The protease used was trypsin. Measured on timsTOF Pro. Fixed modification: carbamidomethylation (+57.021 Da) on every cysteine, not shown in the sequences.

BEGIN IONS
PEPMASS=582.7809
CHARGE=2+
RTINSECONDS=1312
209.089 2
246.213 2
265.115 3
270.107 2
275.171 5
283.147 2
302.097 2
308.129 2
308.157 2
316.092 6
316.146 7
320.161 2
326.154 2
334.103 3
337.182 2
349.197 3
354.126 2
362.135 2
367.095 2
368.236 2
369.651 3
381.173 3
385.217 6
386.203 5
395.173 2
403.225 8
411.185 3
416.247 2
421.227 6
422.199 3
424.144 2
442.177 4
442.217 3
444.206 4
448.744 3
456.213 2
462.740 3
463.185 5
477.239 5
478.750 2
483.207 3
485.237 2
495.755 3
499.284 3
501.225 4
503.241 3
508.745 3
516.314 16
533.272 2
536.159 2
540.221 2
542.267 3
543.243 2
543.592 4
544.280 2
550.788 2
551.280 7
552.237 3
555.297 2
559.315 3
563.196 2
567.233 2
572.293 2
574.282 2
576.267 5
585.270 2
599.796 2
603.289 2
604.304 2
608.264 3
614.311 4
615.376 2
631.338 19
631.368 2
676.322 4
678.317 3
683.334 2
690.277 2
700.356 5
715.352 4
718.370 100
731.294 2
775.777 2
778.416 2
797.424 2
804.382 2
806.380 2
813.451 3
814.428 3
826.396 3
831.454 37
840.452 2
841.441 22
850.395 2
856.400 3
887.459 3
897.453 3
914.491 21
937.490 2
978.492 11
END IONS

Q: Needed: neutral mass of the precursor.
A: 1163.547 Da = 2 × (m/z − 1.00728).

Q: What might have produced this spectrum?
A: GEM[+15.9949]ISDLQGAK
Estimated confidence: 99%

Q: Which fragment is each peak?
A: 718.370 -> y7, 831.454 -> y8, 914.491 -> y9-64, 631.338 -> y6, 516.314 -> y5, 978.492 -> y9, 403.225 -> y4, 385.217 -> y4-18, 316.092 -> b3-18, 275.171 -> y3, 463.185 -> internal M[+15.9949]ISD, 700.356 -> y7-18, 386.203 -> y4-17, 614.311 -> y6-17, 444.206 -> internal SDLQ, 499.284 -> y5-17, 813.451 -> y8-18, 334.103 -> b3, 814.428 -> y8-17, 826.396 -> b8-64, 270.107 -> b3-64

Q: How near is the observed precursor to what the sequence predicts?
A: The m/z should be 582.7819 in theory, so the error is -1.7 ppm.

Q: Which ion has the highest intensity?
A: Identity of m/z 718.370: y7 - the last 7 residues (SDLQGAK), charge 1+.

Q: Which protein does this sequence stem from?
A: asparaginase (lpp60, A0A1S3SNY5, Salmo salar), residues 398 to 408.